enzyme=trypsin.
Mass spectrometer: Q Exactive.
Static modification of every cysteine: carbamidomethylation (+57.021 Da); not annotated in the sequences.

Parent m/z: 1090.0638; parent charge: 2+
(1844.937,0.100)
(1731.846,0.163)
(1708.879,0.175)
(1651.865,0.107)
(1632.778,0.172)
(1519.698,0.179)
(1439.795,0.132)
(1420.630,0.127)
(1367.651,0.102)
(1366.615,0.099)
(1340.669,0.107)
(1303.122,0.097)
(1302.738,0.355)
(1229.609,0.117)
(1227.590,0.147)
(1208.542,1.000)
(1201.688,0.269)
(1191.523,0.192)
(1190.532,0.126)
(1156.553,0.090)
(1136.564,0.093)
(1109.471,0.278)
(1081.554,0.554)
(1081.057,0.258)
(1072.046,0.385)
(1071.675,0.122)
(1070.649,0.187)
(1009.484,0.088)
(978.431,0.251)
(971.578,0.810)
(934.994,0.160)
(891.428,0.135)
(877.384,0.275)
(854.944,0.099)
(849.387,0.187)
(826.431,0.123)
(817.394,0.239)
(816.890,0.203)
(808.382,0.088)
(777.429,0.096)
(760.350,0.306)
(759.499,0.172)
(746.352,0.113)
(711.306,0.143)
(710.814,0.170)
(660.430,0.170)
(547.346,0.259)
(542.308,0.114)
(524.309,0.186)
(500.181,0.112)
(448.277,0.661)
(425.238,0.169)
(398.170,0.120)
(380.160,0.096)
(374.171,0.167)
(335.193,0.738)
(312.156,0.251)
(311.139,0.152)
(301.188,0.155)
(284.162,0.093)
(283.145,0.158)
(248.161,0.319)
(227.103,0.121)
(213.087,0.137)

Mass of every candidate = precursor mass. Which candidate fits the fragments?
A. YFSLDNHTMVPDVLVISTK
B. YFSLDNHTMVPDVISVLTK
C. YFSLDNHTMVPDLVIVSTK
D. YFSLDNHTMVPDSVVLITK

A fits best. Totals of matched b and y ions: 27 for A, 23 for B, 22 for C and 17 for D.

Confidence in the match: 99%
Peak labels:
PD internal	213.087
y(2)	248.161
a(2)	283.145
b(2)	311.139
VPD internal	312.156
y(3)	335.193
b(3)-18	380.160
b(3)	398.170
PDVL internal	425.238
y(4)	448.277
PDVLV internal	524.309
y(5)	547.346
y(6)	660.430
b(12)^2+	710.814
b(12)^2+ isotope	711.306
y(7)	759.499
b(13)^2+	760.350
y(14)^2+	777.429
b(14)-17^2+	808.382
b(14)^2+	816.890
b(14)^2+ isotope	817.394
a(7)	849.387
b(7)	877.384
y(17)^2+	934.994
y(9)	971.578
b(8)	978.431
y(10)	1070.649
prec-18^2+	1081.057
prec-17^2+	1081.554
b(9)	1109.471
b(10)-18	1190.532
b(10)-17	1191.523
y(11)	1201.688
b(10)	1208.542
y(12)	1302.738
b(12)	1420.630
y(13)	1439.795
b(13)	1519.698
b(14)	1632.778
b(15)	1731.846
b(16)	1844.937